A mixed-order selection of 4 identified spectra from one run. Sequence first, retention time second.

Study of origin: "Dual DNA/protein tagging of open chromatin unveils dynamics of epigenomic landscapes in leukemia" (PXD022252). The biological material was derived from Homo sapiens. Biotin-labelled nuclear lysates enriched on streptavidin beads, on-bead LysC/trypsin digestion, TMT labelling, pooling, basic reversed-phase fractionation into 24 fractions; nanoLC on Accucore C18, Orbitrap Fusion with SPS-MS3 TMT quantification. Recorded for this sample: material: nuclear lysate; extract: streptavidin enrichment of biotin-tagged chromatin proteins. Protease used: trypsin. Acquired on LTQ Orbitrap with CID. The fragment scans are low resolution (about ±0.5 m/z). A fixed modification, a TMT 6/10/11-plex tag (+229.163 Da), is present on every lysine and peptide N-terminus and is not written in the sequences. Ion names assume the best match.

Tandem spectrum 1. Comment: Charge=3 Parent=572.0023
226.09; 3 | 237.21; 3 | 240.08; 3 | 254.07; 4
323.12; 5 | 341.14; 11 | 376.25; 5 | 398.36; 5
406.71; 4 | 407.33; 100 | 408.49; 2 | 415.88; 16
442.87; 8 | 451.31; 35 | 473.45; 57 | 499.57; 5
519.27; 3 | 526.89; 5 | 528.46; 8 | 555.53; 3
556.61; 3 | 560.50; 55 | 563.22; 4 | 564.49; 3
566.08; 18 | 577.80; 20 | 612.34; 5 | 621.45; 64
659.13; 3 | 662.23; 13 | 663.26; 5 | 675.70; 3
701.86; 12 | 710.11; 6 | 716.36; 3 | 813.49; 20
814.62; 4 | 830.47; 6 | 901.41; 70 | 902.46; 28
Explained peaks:
- 376.25: y1+ +K
- 473.45: y2+ +P
- 237.21: y2++
- 560.50: y3+ +S
- 716.36: y5+ +GV
- 813.49: y6+ +P
- 407.33: y6++
- 442.87: y7++ +A
- 526.89: y9++ +PA
- 662.23: b4+
- 830.47: b6+ +PA
- 415.88: b6++
- 901.41: b7+ +A
- 451.31: b7++
- 528.46: b9++ +PG
- 577.80: b10++ +V
- 621.45: b11++ +S
- 519.27: b9-H2O++
- 612.34: b11-H2O++
- 566.08: p-H2O+++
- 663.26: b4+ M+1
- 814.62: y6+ M+1
- 902.46: b7+ M+1
Rank 1: STLMPAAPGVSPK
Reliability: 0.99
RT (min): 39.9

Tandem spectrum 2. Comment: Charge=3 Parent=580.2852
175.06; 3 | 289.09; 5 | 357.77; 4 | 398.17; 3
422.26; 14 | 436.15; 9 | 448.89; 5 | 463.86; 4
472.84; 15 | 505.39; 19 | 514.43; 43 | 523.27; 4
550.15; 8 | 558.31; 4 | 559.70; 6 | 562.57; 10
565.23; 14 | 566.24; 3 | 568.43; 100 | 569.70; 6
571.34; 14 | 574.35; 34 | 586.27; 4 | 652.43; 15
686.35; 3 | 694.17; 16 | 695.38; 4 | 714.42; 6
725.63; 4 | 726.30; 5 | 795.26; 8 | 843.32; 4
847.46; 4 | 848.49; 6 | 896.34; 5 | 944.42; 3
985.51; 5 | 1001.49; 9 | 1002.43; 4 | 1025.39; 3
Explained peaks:
- 175.06: y1+ +R
- 289.09: y2+ +N
- 436.15: y3+ +F
- 565.23: y4+ +E
- 694.17: y5+ +E
- 795.26: y6+ +T
- 398.17: y6++
- 896.34: y7+ +T
- 448.89: y7++
- 1025.39: y8+ +E
- 586.27: b4+
- 714.42: b5+ +Q
- 843.32: b6+ +E
- 422.26: b6++
- 944.42: b7+ +T
- 472.84: b7++
- 523.27: b8++ +T
- 652.43: b10++ +EE
- 568.43: y9-H2O++
- 463.86: b7-H2O++
- 514.43: b8-H2O++
- 558.31: a4+
- 686.35: a5+
- 574.35: p-H2O+++
- 566.24: y4+ M+1
Rank 1: VGEAQETTEEFNR
Reliability: 0.99
RT (min): 14.3

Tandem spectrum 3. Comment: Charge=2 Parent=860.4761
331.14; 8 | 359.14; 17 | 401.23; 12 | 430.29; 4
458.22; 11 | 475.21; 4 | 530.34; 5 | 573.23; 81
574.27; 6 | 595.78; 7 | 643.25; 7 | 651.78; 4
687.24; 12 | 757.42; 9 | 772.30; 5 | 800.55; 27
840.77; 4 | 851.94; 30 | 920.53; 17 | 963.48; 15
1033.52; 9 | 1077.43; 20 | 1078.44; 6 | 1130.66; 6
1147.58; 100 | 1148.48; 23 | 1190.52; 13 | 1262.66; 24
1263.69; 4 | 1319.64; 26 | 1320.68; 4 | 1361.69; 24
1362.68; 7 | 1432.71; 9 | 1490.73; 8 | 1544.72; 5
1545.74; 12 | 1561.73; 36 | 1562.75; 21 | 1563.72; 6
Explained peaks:
- 401.23: y3+ +ILR
- 530.34: y4+ +E
- 643.25: y5+ +I
- 757.42: y6+ +N
- 920.53: y7+ +Y
- 1033.52: y8+ +L
- 1147.58: y9+ +N
- 1262.66: y10+ +D
- 1361.69: y11+ +V
- 359.14: b1+ +E
- 458.22: b2+ +V
- 573.23: b3+ +D
- 687.24: b4+ +N
- 800.55: b5+ +L
- 963.48: b6+ +Y
- 1077.43: b7+ +N
- 1190.52: b8+ +I
- 1319.64: b9+ +E
- 1432.71: b10+ +I
- 1545.74: b11+ +L
- 1130.66: y9-NH3+
- 331.14: a1+
- 430.29: a2+
- 772.30: a5+
- 1078.44: b7+ M+1
- 1148.48: y9+ M+1
- 1263.69: y10+ M+1
- 1320.68: b9+ M+1
- 1362.68: y11+ M+1
Rank 1: EVDNLYNIEILR
Reliability: 0.99
RT (min): 66.2

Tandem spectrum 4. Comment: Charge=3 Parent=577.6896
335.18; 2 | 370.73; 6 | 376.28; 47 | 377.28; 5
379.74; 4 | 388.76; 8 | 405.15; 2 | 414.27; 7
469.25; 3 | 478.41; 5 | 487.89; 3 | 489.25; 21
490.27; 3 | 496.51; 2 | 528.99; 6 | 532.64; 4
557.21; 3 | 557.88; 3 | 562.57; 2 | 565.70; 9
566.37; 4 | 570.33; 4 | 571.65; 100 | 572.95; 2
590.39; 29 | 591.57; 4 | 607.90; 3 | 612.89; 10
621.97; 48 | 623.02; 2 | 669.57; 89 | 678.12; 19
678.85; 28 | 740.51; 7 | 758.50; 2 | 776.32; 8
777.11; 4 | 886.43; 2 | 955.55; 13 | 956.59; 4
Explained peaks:
- 376.28: y1+ +K
- 489.25: y2+ +L
- 590.39: y3+ +T
- 776.32: y4+ +W
- 388.76: y4++
- 570.33: b3+ +LQV
- 740.51: b5+ +VA
- 370.73: b5++
- 414.27: b6++ +S
- 955.55: b7+ +Q
- 478.41: b7++
- 621.97: b9++ +WT
- 678.85: b10++ +L
- 758.50: y4-H2O+
- 469.25: b7-H2O++
- 612.89: b9-H2O++
- 669.57: b10-H2O++ or b4+
- 377.28: y1+ M+1
- 490.27: y2+ M+1
- 591.57: y3+ M+1
- 956.59: b7+ M+1
Rank 1: LQVVASQWTLK
Reliability: 0.99
RT (min): 69.5